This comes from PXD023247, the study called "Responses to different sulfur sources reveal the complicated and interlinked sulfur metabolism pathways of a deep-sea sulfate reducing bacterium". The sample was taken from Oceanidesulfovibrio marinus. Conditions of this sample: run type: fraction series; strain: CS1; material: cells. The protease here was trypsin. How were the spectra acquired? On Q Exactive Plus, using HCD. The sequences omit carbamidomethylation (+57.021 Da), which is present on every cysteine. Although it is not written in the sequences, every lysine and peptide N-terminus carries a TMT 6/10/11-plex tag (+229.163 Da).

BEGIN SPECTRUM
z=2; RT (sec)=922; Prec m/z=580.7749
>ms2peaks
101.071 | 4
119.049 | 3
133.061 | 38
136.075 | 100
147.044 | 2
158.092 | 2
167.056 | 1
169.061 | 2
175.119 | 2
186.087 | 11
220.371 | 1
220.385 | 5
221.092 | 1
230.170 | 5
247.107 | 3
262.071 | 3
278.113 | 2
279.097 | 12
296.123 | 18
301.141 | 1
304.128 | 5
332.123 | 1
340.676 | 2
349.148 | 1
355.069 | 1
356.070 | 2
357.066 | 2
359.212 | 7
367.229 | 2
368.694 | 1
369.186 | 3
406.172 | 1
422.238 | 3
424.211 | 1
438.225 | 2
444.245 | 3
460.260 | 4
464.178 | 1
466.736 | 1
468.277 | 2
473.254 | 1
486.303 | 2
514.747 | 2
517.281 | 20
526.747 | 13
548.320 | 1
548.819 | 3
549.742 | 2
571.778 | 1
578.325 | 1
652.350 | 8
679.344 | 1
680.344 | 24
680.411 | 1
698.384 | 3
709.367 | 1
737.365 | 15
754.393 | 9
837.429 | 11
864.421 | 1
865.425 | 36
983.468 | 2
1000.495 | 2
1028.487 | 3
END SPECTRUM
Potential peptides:
- ETGYGQYN, 99%
Modifications: only the fixed ones | Molecular formula: C48[13C]4H74N11[15N]O18 | Theoretical neutral mass: 1159.5349 Da | Intensity explained: 77% | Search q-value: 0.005 | Taxon: Oceanidesulfovibrio marinus | Precursor neutral mass: 1159.535 Da | Termini: one end was not made by the enzyme | Order taken from the database: none
Fragment annotation: imm Q (101.071); y1 (133.061); imm Y (136.075); int. GQ-CO (158.092); int. GQ (186.087); int. GY (221.092); tag ion (230.170); y2-H2O (278.113); y2-NH3 (279.097); y2 (296.123); int. YGQ (349.148); b1 (359.212); y3-H2O (406.172); b2 (460.260); y4-NH3 (464.178); b3 (517.281); a4 (652.350); b4 (680.344); a5 (709.367); b5 (737.365); a6 (837.429); b6 (865.425); a7 (1000.495); b7 (1028.487)